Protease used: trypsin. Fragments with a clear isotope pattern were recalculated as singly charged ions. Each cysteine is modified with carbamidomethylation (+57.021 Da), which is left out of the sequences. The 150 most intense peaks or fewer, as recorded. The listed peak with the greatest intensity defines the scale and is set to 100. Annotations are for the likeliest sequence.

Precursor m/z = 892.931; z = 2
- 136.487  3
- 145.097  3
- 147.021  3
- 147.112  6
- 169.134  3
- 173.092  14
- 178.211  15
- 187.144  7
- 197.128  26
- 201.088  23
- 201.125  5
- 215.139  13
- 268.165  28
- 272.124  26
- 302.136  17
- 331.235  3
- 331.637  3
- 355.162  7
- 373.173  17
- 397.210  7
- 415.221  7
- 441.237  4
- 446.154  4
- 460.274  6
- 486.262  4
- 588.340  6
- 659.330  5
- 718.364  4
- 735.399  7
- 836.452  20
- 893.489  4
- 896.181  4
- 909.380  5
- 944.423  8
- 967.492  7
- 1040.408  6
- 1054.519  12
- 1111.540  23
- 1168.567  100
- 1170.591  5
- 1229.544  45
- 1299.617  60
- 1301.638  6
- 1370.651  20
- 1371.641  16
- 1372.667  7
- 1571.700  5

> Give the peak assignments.
  147.11 y1 +K
  331.24 y3 +AL
  460.27 y4 +E
  588.34 y5 +Q
  735.40 y6 +F
  836.45 y7 +T
  967.49 y8 +M
  1054.52 y9 +S
  1111.54 y10 +G
  1168.57 y11 +G
  1299.62 y12 +M
  1370.65 y13 +A
  215.14 b2 +LT
  415.22 b4 +AE
  486.26 b5 +A
  718.36 y6-NH3
  197.13 b2-H2O
  268.17 b3-H2O
  397.21 b4-H2O
  187.14 a2
  145.10 int TA-CO
  173.09 int TA
  201.09 int AE
  272.12 int AEA
  302.14 int TAE
  373.17 int TAEA

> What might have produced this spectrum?
LTAEAMGGSMTFQEALK
How sure: 0.99

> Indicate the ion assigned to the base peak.
The ion y11 gives the peak at m/z 1168.567; it corresponds to the last 11 residues (GGSMTFQEALK), charge 1+.

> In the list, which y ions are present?
y1, y3, y4, y5, y6, y7, y8, y9, y10, y11, y12 and y13.